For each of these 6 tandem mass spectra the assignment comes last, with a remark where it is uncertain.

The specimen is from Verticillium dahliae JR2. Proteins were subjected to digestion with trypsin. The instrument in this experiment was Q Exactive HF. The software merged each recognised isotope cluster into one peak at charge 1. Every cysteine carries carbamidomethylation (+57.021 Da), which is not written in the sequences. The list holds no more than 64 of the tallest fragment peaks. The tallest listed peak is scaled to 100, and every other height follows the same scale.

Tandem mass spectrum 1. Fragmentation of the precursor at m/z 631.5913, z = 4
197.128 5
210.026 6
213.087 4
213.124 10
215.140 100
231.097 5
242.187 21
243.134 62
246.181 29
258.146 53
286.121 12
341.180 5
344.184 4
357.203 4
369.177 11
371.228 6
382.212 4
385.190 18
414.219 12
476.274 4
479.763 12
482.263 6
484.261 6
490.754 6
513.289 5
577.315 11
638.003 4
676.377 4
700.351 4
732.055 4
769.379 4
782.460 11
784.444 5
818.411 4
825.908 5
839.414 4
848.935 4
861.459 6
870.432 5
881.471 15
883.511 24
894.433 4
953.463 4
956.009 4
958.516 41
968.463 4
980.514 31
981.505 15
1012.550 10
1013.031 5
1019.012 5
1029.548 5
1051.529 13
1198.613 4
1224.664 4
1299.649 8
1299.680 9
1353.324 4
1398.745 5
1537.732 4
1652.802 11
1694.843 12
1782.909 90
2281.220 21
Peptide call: no peptide assigned

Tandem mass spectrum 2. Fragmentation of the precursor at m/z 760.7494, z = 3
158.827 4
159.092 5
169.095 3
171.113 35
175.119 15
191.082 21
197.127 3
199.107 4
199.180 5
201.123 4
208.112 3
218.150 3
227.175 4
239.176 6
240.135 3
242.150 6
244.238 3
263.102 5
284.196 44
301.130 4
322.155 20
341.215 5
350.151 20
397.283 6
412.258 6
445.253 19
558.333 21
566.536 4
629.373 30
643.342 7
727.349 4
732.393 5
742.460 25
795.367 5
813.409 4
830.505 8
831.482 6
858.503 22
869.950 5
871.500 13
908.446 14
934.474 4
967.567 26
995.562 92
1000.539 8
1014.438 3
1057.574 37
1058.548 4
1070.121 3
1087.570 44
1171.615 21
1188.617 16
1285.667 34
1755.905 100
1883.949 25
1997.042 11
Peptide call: not identified

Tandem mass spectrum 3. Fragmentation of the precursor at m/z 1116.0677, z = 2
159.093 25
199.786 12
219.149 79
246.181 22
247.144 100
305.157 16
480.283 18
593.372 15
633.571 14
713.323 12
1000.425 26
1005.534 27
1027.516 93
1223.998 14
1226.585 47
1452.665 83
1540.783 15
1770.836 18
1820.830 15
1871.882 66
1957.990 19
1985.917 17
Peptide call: VFITDDATDLIPEWLSFVK + a sodium ion in place of a proton (+21.982 Da) (site open)
Confidence in the match: good
Alternatives: none found
Fragment matches: 247.144 is b2, 1452.665 is b13, 219.149 is a2, 1871.882 is y16, 1226.585 is b11, 1005.534 is y8, 1000.425 is b9, 159.093 is imm(W), 246.181 is y2, 1770.836 is y15, 480.283 is y4, 1985.917 is b17, 1820.830 is b16-H2O, 593.372 is y5, 1540.783 is y13

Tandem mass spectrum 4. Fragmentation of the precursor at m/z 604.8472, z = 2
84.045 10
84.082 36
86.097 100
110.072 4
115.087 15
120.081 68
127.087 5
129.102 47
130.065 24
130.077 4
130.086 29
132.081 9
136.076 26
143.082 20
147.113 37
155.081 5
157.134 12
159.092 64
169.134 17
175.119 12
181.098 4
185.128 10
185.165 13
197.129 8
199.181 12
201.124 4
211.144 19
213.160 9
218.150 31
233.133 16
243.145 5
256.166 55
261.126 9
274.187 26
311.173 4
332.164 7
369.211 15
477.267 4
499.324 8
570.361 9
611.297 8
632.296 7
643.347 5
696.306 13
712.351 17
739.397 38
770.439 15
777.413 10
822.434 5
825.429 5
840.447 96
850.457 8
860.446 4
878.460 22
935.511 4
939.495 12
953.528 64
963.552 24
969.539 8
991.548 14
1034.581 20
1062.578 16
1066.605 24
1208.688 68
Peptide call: AALLTGVETLAK plus a sodium ion in place of a proton (+21.982 Da), site not determined
Confidence in the match: good
Alternatives: none found
Fragment matches: 86.097 is imm(L/I), 840.447 is y8, 1208.688 is parent, 953.528 is y9, 256.166 is b3, 129.102 is y1-H2O, 739.397 is y7, 147.113 is y1, 84.082 is imm(K-NH3), 218.150 is y2, 130.086 is y1-NH3, 1066.605 is y10, 963.552 is a10, 878.460 is b9, 143.082 is b2, 1034.581 is a11, 1062.578 is b11, 115.087 is a2, 991.548 is b10, 157.134 is int AL-CO, 185.128 is int AL, 777.413 is b8, 822.434 is y8-H2O, 201.124 is y2-NH3, 935.511 is y9-H2O, 477.267 is y9++, 860.446 is b9-H2O

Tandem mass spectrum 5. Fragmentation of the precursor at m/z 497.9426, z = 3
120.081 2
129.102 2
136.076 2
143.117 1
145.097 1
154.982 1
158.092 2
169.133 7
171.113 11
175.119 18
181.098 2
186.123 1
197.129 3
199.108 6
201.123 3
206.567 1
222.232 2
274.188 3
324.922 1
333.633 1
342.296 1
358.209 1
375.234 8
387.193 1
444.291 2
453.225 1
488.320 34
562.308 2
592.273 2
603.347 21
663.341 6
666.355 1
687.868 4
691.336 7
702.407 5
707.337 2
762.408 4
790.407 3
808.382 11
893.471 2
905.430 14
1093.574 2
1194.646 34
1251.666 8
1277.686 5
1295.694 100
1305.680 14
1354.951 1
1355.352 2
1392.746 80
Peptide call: no peptide assigned

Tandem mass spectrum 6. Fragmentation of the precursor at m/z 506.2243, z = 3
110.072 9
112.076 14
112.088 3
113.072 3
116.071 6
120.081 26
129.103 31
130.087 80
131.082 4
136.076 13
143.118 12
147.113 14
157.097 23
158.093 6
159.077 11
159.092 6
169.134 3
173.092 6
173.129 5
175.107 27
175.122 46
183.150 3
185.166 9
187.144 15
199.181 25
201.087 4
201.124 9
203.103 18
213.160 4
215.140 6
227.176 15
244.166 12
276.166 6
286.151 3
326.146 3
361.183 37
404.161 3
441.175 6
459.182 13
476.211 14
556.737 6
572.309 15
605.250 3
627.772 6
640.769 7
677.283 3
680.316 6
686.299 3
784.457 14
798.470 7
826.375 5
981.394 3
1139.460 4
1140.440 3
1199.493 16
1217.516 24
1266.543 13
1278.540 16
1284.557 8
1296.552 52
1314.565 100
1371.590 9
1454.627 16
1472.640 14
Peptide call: TTPSVVAFAEDGER, carrying a calcium ion in place of two protons (+37.947 Da) at an undetermined site
Confidence in the match: tentative
Alternatives: none found
Fragment matches: 1314.565 is y12, 1296.552 is y12-H2O, 361.183 is y3, 175.107 is a2, 120.081 is imm(F), 1217.516 is y11, 203.103 is b2, 1199.493 is y11-H2O, 476.211 is y4, 459.182 is y4-NH3, 158.093 is y1-NH3, 556.737 is y10-H2O++, 286.151 is y2-H2O, 112.088 is imm(R-NH3)